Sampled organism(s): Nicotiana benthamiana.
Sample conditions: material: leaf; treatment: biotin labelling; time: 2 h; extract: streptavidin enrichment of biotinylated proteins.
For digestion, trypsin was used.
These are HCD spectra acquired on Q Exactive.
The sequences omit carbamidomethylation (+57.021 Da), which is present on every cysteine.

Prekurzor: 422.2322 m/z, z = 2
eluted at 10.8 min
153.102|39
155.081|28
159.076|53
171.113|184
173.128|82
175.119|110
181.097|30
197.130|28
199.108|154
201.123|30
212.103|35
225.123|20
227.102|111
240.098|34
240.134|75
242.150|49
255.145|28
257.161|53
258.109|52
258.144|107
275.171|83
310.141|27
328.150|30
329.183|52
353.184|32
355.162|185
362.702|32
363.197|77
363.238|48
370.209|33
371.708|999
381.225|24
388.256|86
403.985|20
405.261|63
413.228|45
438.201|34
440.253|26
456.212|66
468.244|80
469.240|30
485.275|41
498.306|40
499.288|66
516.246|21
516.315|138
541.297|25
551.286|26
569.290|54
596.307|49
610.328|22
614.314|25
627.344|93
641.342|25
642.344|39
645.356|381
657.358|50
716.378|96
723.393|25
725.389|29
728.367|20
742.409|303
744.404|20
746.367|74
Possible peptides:
1) TPEQLQK | 99%
Elemental formula: C36H62N10O13; Calculated monoisotopic mass: 842.4498 Da; Matched intensity: 75%; Cleavages seen: 5 of 6; Order taken from the database: Q6-K7
Interpreted peaks:
171.113	a2
181.097	b2-18
199.108	b2
227.102	int PE
240.098	int EQ-18
242.150	int QL
257.161	y2-18
258.109	int EQ
258.144	y2-17
275.171	y2
310.141	b3-18
328.150	b3
355.162	int PEQ
362.702	y6-18^2
363.197	y6-17^2
370.209	int QLQ
371.708	y6^2
388.256	y3
413.228	prec-18^2
438.201	b4-18
456.212	b4
468.244	int PEQL
498.306	y4-18
499.288	y4-17
516.315	y4
541.297	a5
551.286	b5-18
569.290	b5
596.307	int PEQLQ
627.344	y5-18
645.356	y5
725.389	y6-17
742.409	y6